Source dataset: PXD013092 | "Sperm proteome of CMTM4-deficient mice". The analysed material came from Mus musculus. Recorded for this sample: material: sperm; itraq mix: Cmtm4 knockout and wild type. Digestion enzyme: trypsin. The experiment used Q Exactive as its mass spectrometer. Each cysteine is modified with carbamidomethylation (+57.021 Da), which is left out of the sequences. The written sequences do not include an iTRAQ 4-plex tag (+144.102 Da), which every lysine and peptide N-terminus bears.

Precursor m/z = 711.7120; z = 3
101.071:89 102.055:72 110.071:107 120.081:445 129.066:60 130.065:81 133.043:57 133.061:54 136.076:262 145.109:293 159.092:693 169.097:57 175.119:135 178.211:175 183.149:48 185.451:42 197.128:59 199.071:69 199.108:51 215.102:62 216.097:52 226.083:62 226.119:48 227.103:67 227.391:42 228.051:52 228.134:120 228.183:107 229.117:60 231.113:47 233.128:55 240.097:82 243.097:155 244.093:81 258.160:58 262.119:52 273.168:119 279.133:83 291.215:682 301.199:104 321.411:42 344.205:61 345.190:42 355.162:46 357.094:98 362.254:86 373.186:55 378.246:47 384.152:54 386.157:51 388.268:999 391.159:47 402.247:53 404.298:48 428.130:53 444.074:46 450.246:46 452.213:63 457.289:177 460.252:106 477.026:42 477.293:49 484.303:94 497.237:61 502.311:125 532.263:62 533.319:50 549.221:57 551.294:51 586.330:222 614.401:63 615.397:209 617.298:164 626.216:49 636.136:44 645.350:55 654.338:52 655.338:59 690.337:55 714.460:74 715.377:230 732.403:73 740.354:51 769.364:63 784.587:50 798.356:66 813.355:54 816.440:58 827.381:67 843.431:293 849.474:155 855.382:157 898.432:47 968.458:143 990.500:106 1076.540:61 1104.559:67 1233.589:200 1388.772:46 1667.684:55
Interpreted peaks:
291.22 y1
388.27 y2
502.31 y3
615.40 y4
714.46 y5
273.17 b1
344.21 b2
457.29 b3
586.33 b4
715.38 b5
843.43 b6
990.50 b7
1233.59 b9
484.30 y3-H2O
216.10 internal NE-CO
226.08 internal NE-H2O
228.13 internal LN
244.09 internal NE
262.12 internal FN
391.16 internal FNE
101.07 immonium Q
102.06 immonium E
120.08 immonium F
159.09 immonium W
145.11 whole tag
Top candidate: QALEEQFNEWVLNPK
Chance of being right: 99%
Other possibilities: -
Monoisotopic mass: 2132.1146 Da
Explained intensity: 51%
Bond coverage: 13 of 14
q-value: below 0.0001
Source protein: EF-hand calcium-binding domain-containing protein 5 (Efcab5, A0JP43)
Protein's organism: Mus musculus
Precursor neutral mass: 2132.114 Da